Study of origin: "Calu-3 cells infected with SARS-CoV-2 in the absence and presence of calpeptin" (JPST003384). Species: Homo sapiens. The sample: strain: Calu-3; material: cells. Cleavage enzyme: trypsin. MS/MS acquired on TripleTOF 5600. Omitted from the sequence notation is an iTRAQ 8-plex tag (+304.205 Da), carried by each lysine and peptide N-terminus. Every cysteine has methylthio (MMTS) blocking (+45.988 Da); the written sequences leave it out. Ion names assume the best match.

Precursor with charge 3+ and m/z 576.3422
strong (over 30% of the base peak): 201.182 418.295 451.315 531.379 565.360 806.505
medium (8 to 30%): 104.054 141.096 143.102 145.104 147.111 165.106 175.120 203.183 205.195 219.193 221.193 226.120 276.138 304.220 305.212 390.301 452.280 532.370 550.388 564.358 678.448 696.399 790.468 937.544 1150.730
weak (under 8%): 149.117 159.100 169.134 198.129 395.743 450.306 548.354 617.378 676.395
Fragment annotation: 104.054 imm. M, 226.120 internal PQ, 305.212 tag ion, 390.301 a1, 418.295 b1, 451.315 y1, 531.379 b2, 565.360 y2, 676.395 y3-NH3, 678.448 b3, 790.468 y4, 806.505 b4, 937.544 b5
Putative peptide: LIFQMPQNK - 99%
Modified residues: only the fixed ones
Theoretical neutral mass: 1726.0061 Da
Mass error: -0.8 ppm
Bonds covered: 7 of 8
Observed mass: 1726.005 Da
Residues the ladder does not order: P6-Q7